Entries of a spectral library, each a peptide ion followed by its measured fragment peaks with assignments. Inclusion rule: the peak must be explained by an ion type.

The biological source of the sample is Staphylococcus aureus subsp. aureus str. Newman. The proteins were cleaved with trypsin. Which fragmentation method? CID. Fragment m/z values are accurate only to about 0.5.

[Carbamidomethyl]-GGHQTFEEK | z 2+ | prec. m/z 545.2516
944.56/6 "b8 isotope" | 943.43/24 "b8" |
926.42/3 "b8-NH3" | 919.55/2 "y7 isotope" |
918.52/12 "y7" | 815.46/15 "b7 isotope" |
814.40/62 "b7" | 797.42/10 "b7-NH3" |
796.44/9 "b7-H2O" | 782.41/11 "y6 isotope" |
781.42/37 "y6" | 765.45/4 "y6-NH3 isotope" |
764.38/13 "y6-NH3" | 763.45/6 "y6-H2O" |
685.44/7 "b6" | 667.26/7 "b6-H2O" |
654.42/9 "y5 isotope" | 653.34/34 "y5" |
635.40/4 "y5-H2O" | 552.28/6 "y4" |
538.28/5 "b5" | 536.50/91 "precursor-H2O^2+" |
520.34/7 "b5-H2O" | 488.46/26 "y8^2+" |
459.87/100 "y7^2+" | 450.92/10 "y7-H2O^2+" |
438.28/3 "b4 isotope" | 437.29/19 "b4" |
405.30/4 "y3" | 387.29/10 "y3-H2O" |
309.19/14 "b3" | 276.23/27 "y2" |
258.15/24 "y2-H2O"
Certainty: 0.90